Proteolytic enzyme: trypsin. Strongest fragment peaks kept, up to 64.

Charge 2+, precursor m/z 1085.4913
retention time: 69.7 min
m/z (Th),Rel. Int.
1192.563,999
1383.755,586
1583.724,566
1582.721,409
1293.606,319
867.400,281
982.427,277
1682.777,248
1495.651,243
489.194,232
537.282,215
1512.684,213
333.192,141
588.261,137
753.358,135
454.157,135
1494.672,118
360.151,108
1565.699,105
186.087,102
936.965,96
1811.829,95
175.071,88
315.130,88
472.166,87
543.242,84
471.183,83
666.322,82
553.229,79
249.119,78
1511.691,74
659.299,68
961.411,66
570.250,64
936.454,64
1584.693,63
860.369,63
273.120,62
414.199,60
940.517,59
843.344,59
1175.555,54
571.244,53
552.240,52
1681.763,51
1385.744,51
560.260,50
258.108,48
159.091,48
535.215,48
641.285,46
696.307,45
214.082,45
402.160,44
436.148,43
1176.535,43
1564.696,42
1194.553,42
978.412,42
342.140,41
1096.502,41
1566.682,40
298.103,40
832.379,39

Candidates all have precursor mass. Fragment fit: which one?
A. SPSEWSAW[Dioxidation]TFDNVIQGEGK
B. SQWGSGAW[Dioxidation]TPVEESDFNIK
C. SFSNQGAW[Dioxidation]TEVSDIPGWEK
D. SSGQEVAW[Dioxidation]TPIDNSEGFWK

Candidate D: SSGQEVAW[Dioxidation]TPIDNSEGFWK.

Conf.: 90%
Assignments: imm. W 159.091 | b2 175.071 | int. GQ 186.087 | b3-H2O 214.082 | int. QE 258.108 | int. SGQ 273.120 | int. GQE 315.130 | y2 333.192 | b4-H2O 342.140 | b4 360.151 | int. SGQE 402.160 | int. GQEV 414.199 | b5-H2O 471.183 | b5-NH3 472.166 | b5 489.194 | y4 537.282 | b6-H2O 570.250 | b6 588.261 | b7-H2O 641.285 | b7 659.299 | y5 666.322 | y6 753.358 | y7 867.400 | b9 978.412 | y8 982.427 | y10 1192.563 | y11 1293.606 | y12 1511.691 | y13-H2O 1564.696 | y13-NH3 1565.699 | y13 1582.721 | y13 M+1 1583.724